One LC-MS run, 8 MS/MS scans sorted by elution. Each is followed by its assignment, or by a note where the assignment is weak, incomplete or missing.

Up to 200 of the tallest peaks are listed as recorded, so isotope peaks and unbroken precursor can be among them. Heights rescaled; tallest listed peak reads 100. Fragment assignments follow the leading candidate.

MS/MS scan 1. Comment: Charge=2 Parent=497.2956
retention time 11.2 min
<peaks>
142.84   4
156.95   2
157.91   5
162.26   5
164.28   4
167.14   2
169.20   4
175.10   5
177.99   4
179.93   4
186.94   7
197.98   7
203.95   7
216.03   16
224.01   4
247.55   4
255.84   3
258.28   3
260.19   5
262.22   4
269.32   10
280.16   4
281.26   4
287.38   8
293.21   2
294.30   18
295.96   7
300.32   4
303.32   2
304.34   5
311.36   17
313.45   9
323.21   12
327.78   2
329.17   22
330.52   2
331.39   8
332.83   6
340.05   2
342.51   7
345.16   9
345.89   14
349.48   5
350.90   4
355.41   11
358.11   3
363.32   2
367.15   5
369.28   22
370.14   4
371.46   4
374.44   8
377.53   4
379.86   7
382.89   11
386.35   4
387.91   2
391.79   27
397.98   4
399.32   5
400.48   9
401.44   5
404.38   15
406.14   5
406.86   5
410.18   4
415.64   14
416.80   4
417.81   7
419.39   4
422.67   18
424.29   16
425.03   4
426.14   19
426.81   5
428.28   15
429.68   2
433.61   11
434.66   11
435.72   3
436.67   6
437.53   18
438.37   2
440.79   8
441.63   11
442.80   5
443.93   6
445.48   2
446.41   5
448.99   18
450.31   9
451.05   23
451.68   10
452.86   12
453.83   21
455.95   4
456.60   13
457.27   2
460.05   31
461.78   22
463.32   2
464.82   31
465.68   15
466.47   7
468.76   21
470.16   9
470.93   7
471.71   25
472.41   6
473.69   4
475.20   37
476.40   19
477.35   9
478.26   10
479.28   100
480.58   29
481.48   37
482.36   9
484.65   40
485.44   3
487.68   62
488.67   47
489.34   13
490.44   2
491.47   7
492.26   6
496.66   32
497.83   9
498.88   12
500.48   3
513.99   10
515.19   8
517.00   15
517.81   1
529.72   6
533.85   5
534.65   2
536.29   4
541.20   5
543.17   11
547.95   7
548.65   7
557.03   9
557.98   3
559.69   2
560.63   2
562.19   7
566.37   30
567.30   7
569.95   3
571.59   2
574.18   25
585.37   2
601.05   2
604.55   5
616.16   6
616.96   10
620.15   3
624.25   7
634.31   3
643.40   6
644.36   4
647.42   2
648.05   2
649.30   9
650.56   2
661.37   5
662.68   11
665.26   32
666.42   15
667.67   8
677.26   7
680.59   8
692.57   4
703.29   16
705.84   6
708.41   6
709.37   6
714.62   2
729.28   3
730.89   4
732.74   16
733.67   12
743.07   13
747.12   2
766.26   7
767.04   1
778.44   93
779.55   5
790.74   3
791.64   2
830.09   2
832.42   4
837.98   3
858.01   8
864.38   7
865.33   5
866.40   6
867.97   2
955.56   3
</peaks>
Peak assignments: 566.37: y6, 665.26: y7, 778.44: y8, 216.03: b2, 329.17: b3, 428.28: b4, 567.30: y6 13C, 666.42: y7 13C, 779.55: y8 13C
Possible identities: {"SKLVAPHGGK": 0.90}
Chemical formula: C44H76N14O12 | Matched intensity: 12% | Bond coverage: 3 of 9 | Protein match: Sulfate adenylyltransferase (sat, A0ABQ0EAQ0) | Measured neutral mass: 992.577 Da

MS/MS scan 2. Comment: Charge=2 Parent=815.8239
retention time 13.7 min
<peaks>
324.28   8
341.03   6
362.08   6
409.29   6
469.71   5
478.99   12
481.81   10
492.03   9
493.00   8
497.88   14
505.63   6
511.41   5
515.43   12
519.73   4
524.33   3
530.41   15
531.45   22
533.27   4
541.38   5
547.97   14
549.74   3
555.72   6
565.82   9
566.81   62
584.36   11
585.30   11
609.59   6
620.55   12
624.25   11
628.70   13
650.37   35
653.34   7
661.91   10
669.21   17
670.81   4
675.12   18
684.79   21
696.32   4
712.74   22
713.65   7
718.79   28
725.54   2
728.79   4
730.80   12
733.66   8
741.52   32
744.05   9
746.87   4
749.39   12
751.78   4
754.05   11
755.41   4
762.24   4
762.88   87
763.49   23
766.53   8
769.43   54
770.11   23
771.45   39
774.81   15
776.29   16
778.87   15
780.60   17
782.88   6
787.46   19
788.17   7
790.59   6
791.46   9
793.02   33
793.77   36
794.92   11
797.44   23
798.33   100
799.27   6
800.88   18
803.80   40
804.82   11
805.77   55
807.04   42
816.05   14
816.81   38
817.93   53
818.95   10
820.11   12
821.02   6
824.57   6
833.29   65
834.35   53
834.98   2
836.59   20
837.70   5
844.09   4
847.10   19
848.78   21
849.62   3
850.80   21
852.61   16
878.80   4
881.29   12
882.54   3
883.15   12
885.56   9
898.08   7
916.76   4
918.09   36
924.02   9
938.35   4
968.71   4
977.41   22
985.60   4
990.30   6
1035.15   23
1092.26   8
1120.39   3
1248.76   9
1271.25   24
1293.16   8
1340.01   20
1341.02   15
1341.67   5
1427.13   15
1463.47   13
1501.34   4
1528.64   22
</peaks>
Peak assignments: no assignments
Possible identities: no confident match
Measured neutral mass: 1629.633 Da

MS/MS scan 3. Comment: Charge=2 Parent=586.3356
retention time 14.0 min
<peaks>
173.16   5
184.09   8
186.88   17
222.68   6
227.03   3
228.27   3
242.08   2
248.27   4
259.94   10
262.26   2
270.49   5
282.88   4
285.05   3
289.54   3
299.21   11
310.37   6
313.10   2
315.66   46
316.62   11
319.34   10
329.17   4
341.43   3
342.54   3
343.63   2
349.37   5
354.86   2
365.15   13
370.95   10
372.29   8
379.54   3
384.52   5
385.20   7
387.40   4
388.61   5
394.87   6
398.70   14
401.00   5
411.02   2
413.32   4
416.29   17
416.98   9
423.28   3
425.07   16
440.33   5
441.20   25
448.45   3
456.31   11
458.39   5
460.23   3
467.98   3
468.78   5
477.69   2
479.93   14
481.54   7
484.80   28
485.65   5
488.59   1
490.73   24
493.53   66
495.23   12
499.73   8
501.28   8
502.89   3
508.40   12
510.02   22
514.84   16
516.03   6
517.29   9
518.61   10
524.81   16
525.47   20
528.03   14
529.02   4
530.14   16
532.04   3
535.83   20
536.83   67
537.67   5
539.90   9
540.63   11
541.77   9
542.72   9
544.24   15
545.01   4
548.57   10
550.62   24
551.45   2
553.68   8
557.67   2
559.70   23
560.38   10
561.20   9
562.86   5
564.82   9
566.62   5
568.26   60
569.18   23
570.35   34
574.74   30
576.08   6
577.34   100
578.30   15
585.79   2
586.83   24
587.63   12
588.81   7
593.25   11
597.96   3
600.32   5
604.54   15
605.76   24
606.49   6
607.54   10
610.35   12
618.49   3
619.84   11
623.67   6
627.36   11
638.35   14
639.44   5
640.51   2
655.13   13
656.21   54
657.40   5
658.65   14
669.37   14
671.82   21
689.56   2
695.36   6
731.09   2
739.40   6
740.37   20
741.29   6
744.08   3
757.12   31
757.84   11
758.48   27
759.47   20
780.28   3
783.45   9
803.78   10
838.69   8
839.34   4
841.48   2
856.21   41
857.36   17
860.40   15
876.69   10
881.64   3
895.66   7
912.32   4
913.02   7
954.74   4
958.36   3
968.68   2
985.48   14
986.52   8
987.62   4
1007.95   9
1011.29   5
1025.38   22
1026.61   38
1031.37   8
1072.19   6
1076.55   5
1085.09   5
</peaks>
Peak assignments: 259.94: y2, 656.21: y6, 757.12: y7, 856.21: y8, 985.48: y9, 493.53: y9^2+, 536.83: y10^2+, 186.88: b2, 315.66: b3, 912.32: b9, 1025.38: b10, 577.34: prec-H2O^2+, 657.40: y6 13C, 857.36: y8 13C, 986.52: y9 13C
Possible identities: {"VSEVTGNPKIK": 0.80, "other": 0.20}
Measured neutral mass: 1170.657 Da

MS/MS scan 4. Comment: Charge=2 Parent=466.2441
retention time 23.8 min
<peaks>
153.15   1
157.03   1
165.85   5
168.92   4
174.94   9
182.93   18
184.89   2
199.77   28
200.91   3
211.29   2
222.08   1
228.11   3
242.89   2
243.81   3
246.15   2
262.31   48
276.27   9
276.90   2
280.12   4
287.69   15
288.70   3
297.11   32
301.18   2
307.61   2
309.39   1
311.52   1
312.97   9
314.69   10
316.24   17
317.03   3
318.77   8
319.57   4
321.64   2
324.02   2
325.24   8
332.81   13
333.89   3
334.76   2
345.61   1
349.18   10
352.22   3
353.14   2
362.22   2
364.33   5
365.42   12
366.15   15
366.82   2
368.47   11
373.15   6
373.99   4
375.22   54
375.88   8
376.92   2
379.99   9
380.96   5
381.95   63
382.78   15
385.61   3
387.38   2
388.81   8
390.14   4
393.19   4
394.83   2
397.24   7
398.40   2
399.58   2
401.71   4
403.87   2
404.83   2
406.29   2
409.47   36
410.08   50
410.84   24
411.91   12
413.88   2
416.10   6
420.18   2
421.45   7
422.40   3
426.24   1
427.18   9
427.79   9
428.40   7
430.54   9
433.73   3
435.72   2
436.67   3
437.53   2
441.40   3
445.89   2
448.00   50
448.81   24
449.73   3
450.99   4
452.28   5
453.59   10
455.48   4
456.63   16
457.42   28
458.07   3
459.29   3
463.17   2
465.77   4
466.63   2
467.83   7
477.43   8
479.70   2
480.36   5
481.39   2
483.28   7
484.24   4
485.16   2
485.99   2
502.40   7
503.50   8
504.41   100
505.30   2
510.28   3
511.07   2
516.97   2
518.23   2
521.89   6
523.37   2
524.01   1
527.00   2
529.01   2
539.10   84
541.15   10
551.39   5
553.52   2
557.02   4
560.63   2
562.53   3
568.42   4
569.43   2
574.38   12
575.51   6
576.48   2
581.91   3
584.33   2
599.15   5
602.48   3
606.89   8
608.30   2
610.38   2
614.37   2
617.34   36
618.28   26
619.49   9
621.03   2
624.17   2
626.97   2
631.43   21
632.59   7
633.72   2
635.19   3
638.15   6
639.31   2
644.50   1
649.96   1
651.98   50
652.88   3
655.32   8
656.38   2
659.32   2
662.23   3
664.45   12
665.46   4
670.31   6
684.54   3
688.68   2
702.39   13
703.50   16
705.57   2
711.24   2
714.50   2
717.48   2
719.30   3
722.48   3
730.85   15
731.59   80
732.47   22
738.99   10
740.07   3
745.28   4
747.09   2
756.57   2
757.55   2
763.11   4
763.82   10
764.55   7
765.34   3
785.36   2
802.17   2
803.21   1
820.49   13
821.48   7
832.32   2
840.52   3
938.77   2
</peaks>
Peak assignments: 174.94: y1, 262.31: y2, 375.22: y3, 504.41: y4, 617.34: y5, 670.31: b6, 297.11: b3-H2O, 457.42: prec-H2O^2+, 505.30: y4 13C
Possible identities: {"EGQIELSR": 0.95}
Chemical formula: C38H66N12O15 | Matched intensity: 19% | Bond coverage: 5 of 7 | Protein match: Aldehyde ferredoxin oxidoreductase C-terminal domain-containing protein (Defa_04250, A0ABQ0E5E6) | Measured neutral mass: 930.474 Da

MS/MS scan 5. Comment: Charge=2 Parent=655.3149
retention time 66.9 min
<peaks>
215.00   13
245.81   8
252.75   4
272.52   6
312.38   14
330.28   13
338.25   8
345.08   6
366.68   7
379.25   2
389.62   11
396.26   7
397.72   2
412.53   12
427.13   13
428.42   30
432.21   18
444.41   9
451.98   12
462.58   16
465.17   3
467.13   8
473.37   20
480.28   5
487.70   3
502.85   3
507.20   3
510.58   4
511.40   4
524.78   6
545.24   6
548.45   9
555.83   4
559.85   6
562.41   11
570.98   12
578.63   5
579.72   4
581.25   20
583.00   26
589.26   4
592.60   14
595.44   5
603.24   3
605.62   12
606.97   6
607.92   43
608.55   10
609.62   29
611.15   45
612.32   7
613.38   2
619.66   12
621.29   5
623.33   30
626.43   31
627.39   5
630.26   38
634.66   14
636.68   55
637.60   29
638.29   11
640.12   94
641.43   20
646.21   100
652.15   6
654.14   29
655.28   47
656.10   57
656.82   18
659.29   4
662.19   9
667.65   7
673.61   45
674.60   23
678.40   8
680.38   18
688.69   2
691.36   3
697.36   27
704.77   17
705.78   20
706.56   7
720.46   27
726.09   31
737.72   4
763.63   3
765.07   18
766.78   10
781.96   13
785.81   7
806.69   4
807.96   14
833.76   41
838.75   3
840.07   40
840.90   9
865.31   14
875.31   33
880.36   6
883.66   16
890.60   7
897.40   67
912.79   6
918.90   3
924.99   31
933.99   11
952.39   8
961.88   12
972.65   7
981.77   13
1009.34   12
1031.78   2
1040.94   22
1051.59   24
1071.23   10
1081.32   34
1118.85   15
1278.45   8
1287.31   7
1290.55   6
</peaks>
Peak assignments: 338.25: y2, 480.28: y4, 726.09: y6, 840.07: y7, 897.40: y8, 1081.32: y10, 451.98: b5-H2O, 646.21: prec-H2O^2+, 840.90: y7 13C
Possible identities: {"EVALGNMDAAYR": 0.85, "other": 0.15}
Chemical formula: C55H88N16O19S | Matched intensity: 16% | Bond coverage: 6 of 11 | Protein match: NADPH-dependent glutamate synthase (gltA, A0ABQ0E4Q5) | Measured neutral mass: 1308.615 Da

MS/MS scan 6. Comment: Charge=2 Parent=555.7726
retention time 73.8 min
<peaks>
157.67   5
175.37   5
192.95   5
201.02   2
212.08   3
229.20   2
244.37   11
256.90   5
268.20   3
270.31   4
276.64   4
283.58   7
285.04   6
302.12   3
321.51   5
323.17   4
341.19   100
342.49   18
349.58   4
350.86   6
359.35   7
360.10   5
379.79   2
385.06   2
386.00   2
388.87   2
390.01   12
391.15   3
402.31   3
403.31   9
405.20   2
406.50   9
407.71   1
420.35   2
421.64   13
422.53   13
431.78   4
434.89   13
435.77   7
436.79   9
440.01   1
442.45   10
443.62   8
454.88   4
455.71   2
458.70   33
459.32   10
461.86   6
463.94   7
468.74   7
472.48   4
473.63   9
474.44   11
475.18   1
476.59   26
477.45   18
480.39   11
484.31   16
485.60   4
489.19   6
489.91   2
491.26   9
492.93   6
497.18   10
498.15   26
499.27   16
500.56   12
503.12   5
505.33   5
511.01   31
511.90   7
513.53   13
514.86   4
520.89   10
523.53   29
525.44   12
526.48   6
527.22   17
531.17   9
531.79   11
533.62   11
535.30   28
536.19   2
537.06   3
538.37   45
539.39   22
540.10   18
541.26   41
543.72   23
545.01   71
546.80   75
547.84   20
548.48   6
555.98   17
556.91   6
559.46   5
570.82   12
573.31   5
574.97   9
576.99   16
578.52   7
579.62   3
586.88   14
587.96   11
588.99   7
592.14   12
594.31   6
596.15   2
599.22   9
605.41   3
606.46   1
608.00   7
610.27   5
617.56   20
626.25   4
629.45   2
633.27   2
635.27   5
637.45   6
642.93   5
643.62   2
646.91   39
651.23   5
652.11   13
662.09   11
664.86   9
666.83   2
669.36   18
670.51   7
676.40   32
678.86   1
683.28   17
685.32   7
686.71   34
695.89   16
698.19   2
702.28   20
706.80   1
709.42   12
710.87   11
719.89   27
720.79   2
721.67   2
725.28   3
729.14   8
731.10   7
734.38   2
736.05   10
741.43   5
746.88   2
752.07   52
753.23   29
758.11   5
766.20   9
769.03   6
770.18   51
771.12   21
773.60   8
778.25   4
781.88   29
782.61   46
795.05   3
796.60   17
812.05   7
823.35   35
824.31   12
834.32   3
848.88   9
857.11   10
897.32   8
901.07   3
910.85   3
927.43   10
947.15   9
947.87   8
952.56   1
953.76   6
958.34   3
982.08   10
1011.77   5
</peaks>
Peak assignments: 341.19: y3, 676.40: y6, 823.35: y7, 669.36: b6, 770.18: b7, 651.23: b6-H2O, 546.80: prec-H2O^2+, 670.51: b6 13C, 771.12: b7 13C, 824.31: y7 13C
Possible identities: {"ASEFSFTPPK": 0.80, "other": 0.20}
Measured neutral mass: 1109.531 Da

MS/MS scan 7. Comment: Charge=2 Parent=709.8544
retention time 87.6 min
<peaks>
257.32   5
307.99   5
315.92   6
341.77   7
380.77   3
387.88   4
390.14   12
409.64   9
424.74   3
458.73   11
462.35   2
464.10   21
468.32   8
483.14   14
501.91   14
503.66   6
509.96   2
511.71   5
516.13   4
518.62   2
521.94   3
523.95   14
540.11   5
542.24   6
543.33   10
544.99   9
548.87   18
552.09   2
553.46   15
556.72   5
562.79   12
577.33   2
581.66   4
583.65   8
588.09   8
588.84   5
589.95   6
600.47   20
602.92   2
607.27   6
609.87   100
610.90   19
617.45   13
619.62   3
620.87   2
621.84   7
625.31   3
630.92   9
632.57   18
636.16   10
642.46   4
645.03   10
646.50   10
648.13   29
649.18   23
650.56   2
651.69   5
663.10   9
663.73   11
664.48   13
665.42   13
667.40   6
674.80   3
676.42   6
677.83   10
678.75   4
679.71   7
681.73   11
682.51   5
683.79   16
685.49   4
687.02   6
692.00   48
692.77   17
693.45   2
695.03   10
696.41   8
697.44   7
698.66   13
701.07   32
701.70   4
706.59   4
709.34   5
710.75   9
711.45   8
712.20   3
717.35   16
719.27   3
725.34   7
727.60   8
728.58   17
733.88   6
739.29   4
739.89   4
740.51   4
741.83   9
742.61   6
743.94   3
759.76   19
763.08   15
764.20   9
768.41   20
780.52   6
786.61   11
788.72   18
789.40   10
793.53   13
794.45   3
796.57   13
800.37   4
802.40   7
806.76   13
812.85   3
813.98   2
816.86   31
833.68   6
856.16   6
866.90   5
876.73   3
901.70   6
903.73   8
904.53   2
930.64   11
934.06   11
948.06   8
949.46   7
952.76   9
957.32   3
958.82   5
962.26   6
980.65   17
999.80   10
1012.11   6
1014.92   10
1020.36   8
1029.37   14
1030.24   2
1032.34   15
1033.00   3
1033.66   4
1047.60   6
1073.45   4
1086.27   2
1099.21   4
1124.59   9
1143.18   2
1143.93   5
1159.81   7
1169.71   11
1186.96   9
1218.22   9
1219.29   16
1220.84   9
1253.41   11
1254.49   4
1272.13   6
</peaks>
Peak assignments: 788.72: y6, 609.87: y9^2+, 768.41: b6, 980.65: b8, 701.07: prec-H2O^2+
Possible identities: {"SLWEDHVLYEK": 0.60, "other": 0.40}
Measured neutral mass: 1417.694 Da

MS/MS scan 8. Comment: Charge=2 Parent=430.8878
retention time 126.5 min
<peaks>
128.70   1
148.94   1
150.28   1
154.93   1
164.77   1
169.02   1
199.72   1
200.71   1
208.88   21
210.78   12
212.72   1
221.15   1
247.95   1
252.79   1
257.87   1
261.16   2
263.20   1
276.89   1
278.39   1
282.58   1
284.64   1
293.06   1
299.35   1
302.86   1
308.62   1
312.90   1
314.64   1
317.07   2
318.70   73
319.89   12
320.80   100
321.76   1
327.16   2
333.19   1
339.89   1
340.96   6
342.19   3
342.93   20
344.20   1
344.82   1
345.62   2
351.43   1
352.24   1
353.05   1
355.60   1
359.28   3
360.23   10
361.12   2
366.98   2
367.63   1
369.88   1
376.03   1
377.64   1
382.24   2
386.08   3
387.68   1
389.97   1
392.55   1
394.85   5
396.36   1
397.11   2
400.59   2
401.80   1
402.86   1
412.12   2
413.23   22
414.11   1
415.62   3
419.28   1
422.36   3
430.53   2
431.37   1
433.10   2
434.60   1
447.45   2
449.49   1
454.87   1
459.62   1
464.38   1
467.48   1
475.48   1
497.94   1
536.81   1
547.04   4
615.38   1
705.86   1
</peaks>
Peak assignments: no assignments
Possible identities: unassigned
Measured neutral mass: 859.761 Da

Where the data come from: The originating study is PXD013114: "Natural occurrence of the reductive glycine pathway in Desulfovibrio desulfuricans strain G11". The material is from Desulfovibrio falkowii. Sample details: strain: G11 (DSM 7057); material: cells; medium: heterotrophic (acetate/H2/CO2/sulphate); time: late exponential phase. Enzyme: trypsin. The fragmentation method was CID, and the measurements were made on LTQ Orbitrap. Low-resolution MS/MS; allow 0.5 m/z on fragment masses.